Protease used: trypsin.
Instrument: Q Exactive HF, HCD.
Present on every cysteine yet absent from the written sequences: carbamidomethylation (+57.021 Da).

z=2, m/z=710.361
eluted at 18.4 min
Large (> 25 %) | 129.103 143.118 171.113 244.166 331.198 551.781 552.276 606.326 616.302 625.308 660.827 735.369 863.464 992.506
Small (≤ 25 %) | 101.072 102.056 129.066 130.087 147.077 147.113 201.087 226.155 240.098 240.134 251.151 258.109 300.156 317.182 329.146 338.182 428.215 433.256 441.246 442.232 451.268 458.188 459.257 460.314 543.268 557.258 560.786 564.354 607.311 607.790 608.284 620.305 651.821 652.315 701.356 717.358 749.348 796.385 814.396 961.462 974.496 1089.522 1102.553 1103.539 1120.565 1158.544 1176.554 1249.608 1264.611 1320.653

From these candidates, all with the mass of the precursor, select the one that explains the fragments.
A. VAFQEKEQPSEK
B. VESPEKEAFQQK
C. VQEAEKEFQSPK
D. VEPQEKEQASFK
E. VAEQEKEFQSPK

Best fit: E

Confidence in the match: near certain, 99%
Peak labels: 101.072 Imm-Q; 102.056 Imm-E; 129.103 y1-H2O; 130.087 y1-NH3; 143.118 a2; 147.113 y1; 171.113 b2; 201.087 int(AE); 226.155 y2-H2O; 240.098 int(EQ-H2O); 244.166 y2; 258.109 int(EQ); 300.156 b3; 329.146 int(AEQ); 331.198 y3; 428.215 b4; 441.246 y4-H2O; 442.232 y4-NH3; 458.188 int(AEQE); 459.257 y4; 551.781 y9-H2O^2+; 552.276 y9-NH3^2+; 557.258 b5; 560.786 y9^2+; 606.326 y5; 616.302 y10-H2O^2+; 625.308 y10^2+; 651.821 y11-H2O^2+; 652.315 y11-NH3^2+; 660.827 y11^2+; 701.356 precursor-H2O^2+; 717.358 y6-H2O; 735.369 y6; 796.385 b7-H2O; 814.396 b7; 863.464 y7; 961.462 b8; 974.496 y8-H2O; 992.506 y8; 1089.522 b9; 1102.553 y9-H2O; 1103.539 y9-NH3; 1120.565 y9; 1158.544 b10-H2O; 1176.554 b10; 1249.608 y10; 1320.653 y11